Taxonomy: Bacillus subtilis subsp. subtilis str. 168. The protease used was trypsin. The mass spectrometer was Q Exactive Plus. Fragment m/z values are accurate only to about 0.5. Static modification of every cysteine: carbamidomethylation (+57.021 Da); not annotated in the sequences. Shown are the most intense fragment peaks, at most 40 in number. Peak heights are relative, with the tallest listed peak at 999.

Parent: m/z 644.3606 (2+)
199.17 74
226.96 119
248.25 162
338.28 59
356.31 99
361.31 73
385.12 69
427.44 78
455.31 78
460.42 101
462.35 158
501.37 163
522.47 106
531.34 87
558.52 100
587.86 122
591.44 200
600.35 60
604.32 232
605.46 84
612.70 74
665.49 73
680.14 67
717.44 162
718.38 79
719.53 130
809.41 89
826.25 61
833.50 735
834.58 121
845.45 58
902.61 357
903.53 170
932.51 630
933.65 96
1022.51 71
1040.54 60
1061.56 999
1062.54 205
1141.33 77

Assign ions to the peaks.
[(248.25, "y2 +TK"), (361.31, "y3 +I"), (462.35, "y4 +T"), (591.44, "y5 +E"), (719.53, "y6 +Q"), (833.50, "y7 +N"), (932.51, "y8 +V"), (1061.56, "y9 +E"), (531.34, "y9++"), (587.86, "y10++ +L"), (356.31, "b3 +LLE"), (455.31, "b4 +V"), (1040.54, "b9"), (522.47, "y9-H2O++"), (338.28, "b3-H2O"), (809.41, "b7-NH3"), (1022.51, "b9-H2O"), (199.17, "a2"), (427.44, "a4"), (834.58, "y7 13C"), (933.65, "y8 13C"), (1062.54, "y9 13C")]

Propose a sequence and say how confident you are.
LLEVNQETITK
Match confidence: 99%
Alternative assignments: n/a